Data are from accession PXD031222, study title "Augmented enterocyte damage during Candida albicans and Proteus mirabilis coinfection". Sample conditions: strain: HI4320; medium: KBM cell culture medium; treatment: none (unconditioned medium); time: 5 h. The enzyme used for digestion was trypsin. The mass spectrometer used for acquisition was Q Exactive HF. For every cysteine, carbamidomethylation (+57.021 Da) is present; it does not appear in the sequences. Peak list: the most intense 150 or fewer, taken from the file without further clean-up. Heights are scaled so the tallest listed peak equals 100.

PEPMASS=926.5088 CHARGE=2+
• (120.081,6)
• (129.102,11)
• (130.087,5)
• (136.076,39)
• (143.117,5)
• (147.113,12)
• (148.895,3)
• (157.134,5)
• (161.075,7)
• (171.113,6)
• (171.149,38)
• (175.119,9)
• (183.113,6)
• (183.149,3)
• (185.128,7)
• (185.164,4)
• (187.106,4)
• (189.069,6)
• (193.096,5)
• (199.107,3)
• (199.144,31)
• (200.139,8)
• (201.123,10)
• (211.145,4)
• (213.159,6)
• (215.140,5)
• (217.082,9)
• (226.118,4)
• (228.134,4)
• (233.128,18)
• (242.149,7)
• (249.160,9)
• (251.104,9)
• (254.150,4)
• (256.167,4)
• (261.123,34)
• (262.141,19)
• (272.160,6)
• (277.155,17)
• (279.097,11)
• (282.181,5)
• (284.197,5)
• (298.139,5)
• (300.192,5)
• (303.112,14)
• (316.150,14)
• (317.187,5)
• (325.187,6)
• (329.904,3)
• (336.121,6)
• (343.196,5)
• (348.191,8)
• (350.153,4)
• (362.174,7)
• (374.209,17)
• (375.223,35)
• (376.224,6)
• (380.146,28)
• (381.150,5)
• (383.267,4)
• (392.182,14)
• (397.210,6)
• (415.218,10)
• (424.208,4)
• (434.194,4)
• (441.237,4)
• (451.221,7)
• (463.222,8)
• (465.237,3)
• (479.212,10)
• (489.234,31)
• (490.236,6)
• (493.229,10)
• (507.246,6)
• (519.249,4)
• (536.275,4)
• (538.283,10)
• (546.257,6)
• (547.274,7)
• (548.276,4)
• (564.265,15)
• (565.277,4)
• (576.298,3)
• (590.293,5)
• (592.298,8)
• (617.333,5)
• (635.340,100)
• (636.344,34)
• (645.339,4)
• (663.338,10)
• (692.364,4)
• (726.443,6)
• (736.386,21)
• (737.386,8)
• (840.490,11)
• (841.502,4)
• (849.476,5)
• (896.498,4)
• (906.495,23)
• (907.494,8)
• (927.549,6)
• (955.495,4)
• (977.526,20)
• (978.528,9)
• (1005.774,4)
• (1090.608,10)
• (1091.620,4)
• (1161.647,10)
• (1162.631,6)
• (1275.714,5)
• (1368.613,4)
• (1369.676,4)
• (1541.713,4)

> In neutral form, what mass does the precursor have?
It is 1851.003 Da, since (m/z − 1.00728) × 2 gives that value.

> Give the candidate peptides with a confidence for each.
VVTDYLALAGLTPYLDK (prob. 0.99)

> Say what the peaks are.
129.10: y_1-H2O, 130.09: y_1-NH3, 136.08: imm. Y, 143.12: internal-GL-CO, 147.11: y_1, 157.13: internal-LA-CO, 171.11: internal-GL, 171.15: a_2, 183.11: internal-VT-H2O, 185.13: internal-LA, 199.11: internal-TP, 199.14: b_2, 201.12: internal-VT, 215.14: internal-LT, 217.08: internal-TD, 233.13: internal-PY-CO, 242.15: internal-LAG, 249.16: internal-YL-CO, 251.10: internal-DY-CO, 254.15: internal-GLT-H2O, 256.17: internal-ALA, 261.12: internal-PY, 262.14: y_2, 272.16: internal-GLT, 277.16: internal-YL, 279.10: internal-DY, 282.18: b_3-H2O, 298.14: internal-VTD-H2O, 300.19: b_3, 316.15: internal-VTD, 343.20: internal-AGLT, 348.19: internal-YLA, 374.21: internal-PYL, 375.22: y_3, 376.22: y_3 iso1, 380.15: internal-TDY, 381.15: internal-TDY iso1, 392.18: internal-DYL, 397.21: b_4-H2O, 415.22: b_4, 463.22: internal-DYLA, 479.21: internal-VTDY, 489.23: internal-PYLD, 490.24: internal-PYLD iso1, 493.23: internal-TDYL, 538.28: y_4, 617.33: y_5-H2O, 635.34: y_5, 636.34: y_5 iso1, 736.39: y_6, 737.39: y_6 iso1, 849.48: y_7, 906.50: y_8, 907.49: y_8 iso1, 977.53: y_9, 978.53: y_9 iso1, 1090.61: y_10, 1091.62: y_10 iso1, 1161.65: y_11

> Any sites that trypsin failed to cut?
No, none.

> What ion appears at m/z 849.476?
m/z 849.476 is due to y_7, that is, the last 7 residues (LTPYLDK), charge 1+.

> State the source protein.
Aconitate hydratase (acnA, B4EW11, Proteus mirabilis), residues 475 to 491.